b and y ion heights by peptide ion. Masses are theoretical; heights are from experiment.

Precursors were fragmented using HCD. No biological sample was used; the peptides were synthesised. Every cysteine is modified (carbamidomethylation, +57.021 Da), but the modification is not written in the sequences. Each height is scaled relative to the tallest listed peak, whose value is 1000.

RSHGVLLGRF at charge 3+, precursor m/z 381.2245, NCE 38
BEGIN PEAKS
(166.086 : 95) y1
(191.103 : 1000) b3^2
(219.614 : 399) b4^2
(244.140 : 111) b2
(269.148 : 46) b5^2
(322.187 : 29) y2
(325.690 : 7) b6^2
(379.209 : 290) y3
(381.199 : 159) b3
(438.221 : 710) b4
(492.293 : 474) y4
(537.289 : 164) b5
(605.377 : 353) y5
(650.373 : 18) b6
(704.445 : 29) y6
(761.467 : 32) y7
END PEAKS

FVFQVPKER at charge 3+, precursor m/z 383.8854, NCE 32
BEGIN PEAKS
(175.119 : 135) y1
(247.144 : 82) b2
(265.158 : 94) y4^2
(304.162 : 30) y2
(314.692 : 19) y5^2
(378.722 : 17) y6^2
(394.213 : 6) b3
(432.257 : 50) y3
(452.256 : 83) y7^2
(501.790 : 12) y8^2
(522.271 : 3) b4
(529.309 : 1000) y4
(628.378 : 412) y5
(756.436 : 170) y6
(903.505 : 29) y7
END PEAKS

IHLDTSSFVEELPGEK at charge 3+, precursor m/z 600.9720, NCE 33
BEGIN PEAKS
(147.113 : 100) y1
(215.618 : 23) y4^2
(240.134 : 35) b4^2
(251.150 : 131) b2
(272.160 : 9) y5^2
(276.155 : 34) y2
(333.177 : 64) y3
(364.234 : 68) b3
(430.230 : 1000) y4
(450.737 : 21) y8^2
(451.224 : 11) b8^2
(479.261 : 59) b4
(500.759 : 12) b9^2
(543.314 : 193) y5
(565.280 : 8) b10^2
(580.309 : 56) b5
(667.341 : 51) b6
(672.356 : 258) y6
(719.341 : 39) y13^2
(754.373 : 191) b7
(801.399 : 556) y7
(900.467 : 161) y8
(901.441 : 319) b8
(1000.510 : 81) b9
(1047.536 : 21) y9
(1129.552 : 18) b10
(1258.595 : 30) b11
END PEAKS

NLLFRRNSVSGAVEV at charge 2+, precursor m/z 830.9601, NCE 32
BEGIN PEAKS
(228.134 : 236) b2
(247.129 : 88) y2
(341.218 : 176) b3
(346.197 : 70) y3
(457.770 : 62) b7^2
(501.286 : 99) b8^2
(550.820 : 56) b9^2
(622.847 : 55) b11^2
(658.365 : 176) b12^2
(660.855 : 78) y12^2
(707.899 : 253) b13^2
(717.397 : 103) y13^2
(772.421 : 1000) b14^2
(1017.532 : 69) y10
END PEAKS

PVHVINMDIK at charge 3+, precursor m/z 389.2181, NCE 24
BEGIN PEAKS
(147.113 : 553) y1
(197.128 : 123) b2
(217.132 : 173) b4^2
(260.197 : 1000) y2
(273.674 : 103) b5^2
(330.695 : 291) b6^2
(334.187 : 640) b3
(375.224 : 138) y3
(433.256 : 799) b4
(453.729 : 869) b8^2
(506.264 : 248) y4
(534.797 : 140) y9^2
(620.307 : 957) y5
(660.383 : 290) b6
(733.391 : 196) y6
END PEAKS

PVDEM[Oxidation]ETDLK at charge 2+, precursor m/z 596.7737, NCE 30
BEGIN PEAKS
(147.113 : 649) y1
(197.128 : 515) b2
(260.197 : 740) y2
(312.155 : 194) b3
(476.271 : 188) y4
(752.349 : 164) y6
(881.392 : 131) y7
(933.351 : 385) b8
(996.419 : 1000) y8
(1095.487 : 445) y9
END PEAKS

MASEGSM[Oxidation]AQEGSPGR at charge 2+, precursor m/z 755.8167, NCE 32
BEGIN PEAKS
(175.119 : 103) y1
(203.085 : 370) b2
(232.140 : 54) y2
(290.117 : 196) b3
(329.193 : 1000) y3
(416.225 : 190) y4
(419.159 : 35) b4
(473.247 : 671) y5
(474.714 : 39) y9^2
(476.181 : 26) b5
(518.230 : 13) y10^2
(546.741 : 53) y11^2
(563.213 : 29) b6
(602.289 : 573) y6
(611.262 : 30) y12^2
(654.778 : 73) y13^2
(710.248 : 15) b7
(730.348 : 485) y7
(781.286 : 19) b8
(801.385 : 589) y8
(948.420 : 208) y9
(1035.452 : 236) y10
(1038.387 : 14) b10
(1092.474 : 574) y11
(1182.440 : 15) b12
(1221.516 : 139) y12
(1308.548 : 206) y13
(1379.586 : 55) y14
END PEAKS

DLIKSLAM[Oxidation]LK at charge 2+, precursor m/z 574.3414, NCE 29
BEGIN PEAKS
(147.113 : 219) y1
(229.118 : 814) b2
(260.197 : 168) y2
(342.202 : 272) b3
(371.229 : 13) b7^2
(403.744 : 450) y7^2
(407.232 : 83) y3
(444.747 : 65) b8^2
(460.286 : 657) y8^2
(470.297 : 39) b4
(478.269 : 165) y4
(516.828 : 359) y9^2
(557.329 : 98) b5
(591.353 : 215) y5
(670.413 : 40) b6
(678.385 : 1000) y6
(741.451 : 60) b7
(806.480 : 798) y7
(888.486 : 71) b8
(919.565 : 178) y8
(1001.570 : 51) b9
END PEAKS

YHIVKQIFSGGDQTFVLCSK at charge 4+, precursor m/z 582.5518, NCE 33
BEGIN PEAKS
(147.113 : 252) y1
(234.145 : 288) y2
(301.130 : 791) b2
(377.202 : 50) y6^2
(394.175 : 667) y3
(414.214 : 454) b3
(507.260 : 989) y4
(513.282 : 126) b4
(587.324 : 48) b10^2
(606.328 : 1000) y5
(673.349 : 354) b12^2
(676.359 : 41) y18^3
(737.378 : 149) b13^2
(753.396 : 512) y6
(769.436 : 109) b6
(854.444 : 149) y7
(882.520 : 59) b7
(1029.588 : 50) b8
(1116.620 : 38) b9
(1345.690 : 44) b12
END PEAKS